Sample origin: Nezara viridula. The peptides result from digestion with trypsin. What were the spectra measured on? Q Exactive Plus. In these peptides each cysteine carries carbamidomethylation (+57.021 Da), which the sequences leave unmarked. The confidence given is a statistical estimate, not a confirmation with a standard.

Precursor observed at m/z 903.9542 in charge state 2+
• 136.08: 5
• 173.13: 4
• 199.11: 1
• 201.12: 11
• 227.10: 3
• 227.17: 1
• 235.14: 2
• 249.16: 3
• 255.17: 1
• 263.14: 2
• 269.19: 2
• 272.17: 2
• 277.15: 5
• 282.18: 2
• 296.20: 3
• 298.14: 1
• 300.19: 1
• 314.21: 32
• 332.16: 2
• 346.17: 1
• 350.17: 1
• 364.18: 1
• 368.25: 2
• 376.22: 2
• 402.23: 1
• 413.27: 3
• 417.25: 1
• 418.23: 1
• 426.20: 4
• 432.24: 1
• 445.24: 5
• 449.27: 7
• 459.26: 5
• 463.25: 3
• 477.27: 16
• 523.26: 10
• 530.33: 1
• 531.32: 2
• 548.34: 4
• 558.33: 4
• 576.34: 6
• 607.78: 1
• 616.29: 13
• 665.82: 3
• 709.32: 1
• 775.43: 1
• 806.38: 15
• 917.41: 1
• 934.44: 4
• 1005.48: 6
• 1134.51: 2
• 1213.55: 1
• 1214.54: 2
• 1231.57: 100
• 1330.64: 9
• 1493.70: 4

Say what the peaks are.
1231.57 = y11, 314.21 = b3, 477.27 = b4, 806.38 = y7, 616.29 = y11²⁺, 201.12 = b2, 523.26 = y4, 1330.64 = y12, 449.27 = a4, 576.34 = b5, 1005.48 = y9, 277.15 = int. LY, 459.26 = b4-H2O, 136.08 = imm Y, 173.13 = a2, 426.20 = int. PEAQ, 1493.70 = y13, 548.34 = a5, 934.44 = y8, 558.33 = b5-H2O, 296.20 = b3-H2O, 249.16 = int. LY-CO, 227.10 = int. PE, 665.82 = y12²⁺, 1214.54 = y11-NH3, 1134.51 = y10, 235.14 = int. YV-CO, 376.22 = int. LYV, 263.14 = int. YV, 1213.55 = y11-H2O, 709.32 = y6, 298.14 = int. PEA, 199.11 = int. PE-CO, 917.41 = y8-NH3, 607.78 = y11-NH3²⁺, 227.17 = int. LL

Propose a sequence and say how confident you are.
1) SLLYVPEAQPADSFNR (confidence 99%)

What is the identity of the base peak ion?
Peak at m/z 1231.57, assigned y11: the last 11 residues (PEAQPADSFNR), charge 1+.

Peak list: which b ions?
b2, b3, b4 and b5.

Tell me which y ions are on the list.
y4, y6, y7, y8, y9, y10, y11, y12 and y13.